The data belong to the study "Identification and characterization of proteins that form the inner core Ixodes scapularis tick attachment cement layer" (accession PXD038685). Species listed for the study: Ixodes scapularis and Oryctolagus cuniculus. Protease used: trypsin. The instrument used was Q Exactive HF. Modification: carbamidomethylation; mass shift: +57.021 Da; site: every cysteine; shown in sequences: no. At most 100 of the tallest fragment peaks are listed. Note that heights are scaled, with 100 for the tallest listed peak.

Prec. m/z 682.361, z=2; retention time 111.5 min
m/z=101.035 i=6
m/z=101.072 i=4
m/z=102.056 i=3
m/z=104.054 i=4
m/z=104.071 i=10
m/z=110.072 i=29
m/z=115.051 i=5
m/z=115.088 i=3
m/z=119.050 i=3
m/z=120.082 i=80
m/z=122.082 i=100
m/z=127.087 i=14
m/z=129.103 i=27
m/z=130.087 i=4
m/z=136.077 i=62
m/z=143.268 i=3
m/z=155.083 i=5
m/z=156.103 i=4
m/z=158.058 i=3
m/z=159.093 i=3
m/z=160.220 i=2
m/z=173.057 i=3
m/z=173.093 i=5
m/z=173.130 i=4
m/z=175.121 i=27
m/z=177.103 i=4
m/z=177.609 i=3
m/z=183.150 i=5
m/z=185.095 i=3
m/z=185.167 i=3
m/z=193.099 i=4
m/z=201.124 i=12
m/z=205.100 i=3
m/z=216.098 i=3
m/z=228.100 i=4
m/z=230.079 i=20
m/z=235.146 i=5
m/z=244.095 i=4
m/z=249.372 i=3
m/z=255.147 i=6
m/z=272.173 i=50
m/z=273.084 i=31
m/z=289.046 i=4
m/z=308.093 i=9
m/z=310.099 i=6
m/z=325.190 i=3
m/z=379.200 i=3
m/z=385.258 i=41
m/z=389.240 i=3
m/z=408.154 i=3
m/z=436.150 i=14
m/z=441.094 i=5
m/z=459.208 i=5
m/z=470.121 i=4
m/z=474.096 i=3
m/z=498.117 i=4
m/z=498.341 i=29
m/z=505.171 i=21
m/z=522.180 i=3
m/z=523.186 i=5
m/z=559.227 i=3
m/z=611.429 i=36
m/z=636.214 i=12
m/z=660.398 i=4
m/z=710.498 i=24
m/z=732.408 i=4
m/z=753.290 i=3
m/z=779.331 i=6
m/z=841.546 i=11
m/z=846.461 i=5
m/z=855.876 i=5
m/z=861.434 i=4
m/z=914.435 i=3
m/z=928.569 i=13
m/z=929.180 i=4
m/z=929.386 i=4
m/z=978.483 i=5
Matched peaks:
mz,ion
175.12,y1
272.17,y2
385.26,y3
498.34,y4
611.43,y5
710.50,y6
841.55,y7
928.57,y8
101.04,b1
158.06,b2
273.08,b3
436.15,b4
523.19,b5
753.29,b7
255.15,y2-NH3
505.17,b5-H2O
636.21,b6-H2O
408.15,a4
173.06,int GD
104.05,immonium M
136.08,immonium Y
Leading candidate: [+43.0058]-GGDYSMVILLPR
Confidence: fairly confident
Alternative assignments: none close
Formula: C60H98N16O18S | Calculated mass: 1362.6966 Da | Explained intensity: 46% | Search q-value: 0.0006 | Residues whose order the peaks leave open: none